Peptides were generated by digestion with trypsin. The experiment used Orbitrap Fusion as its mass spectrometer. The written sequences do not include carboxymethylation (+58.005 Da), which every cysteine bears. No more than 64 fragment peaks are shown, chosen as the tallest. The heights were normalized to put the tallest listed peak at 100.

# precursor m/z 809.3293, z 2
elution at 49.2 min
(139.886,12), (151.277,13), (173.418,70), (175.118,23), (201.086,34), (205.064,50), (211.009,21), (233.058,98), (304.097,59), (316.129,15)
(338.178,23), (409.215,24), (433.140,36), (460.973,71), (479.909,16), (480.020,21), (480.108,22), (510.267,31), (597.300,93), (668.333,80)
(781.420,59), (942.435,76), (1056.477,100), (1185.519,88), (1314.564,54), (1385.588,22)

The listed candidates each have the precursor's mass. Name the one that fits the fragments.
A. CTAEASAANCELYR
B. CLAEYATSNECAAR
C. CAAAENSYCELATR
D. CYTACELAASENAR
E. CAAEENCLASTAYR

Candidate E: CAAEENCLASTAYR.

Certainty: 0.99
Labelled peaks: {"175.118": "y1", "338.178": "y2", "409.215": "y3", "510.267": "y4", "597.300": "y5", "668.333": "y6", "781.420": "y7", "942.435": "y8", "1056.477": "y9", "1185.519": "y10", "1314.564": "y11", "1385.588": "y12", "233.058": "b2", "304.097": "b3", "433.140": "b4", "205.064": "a2", "201.086": "internal AE"}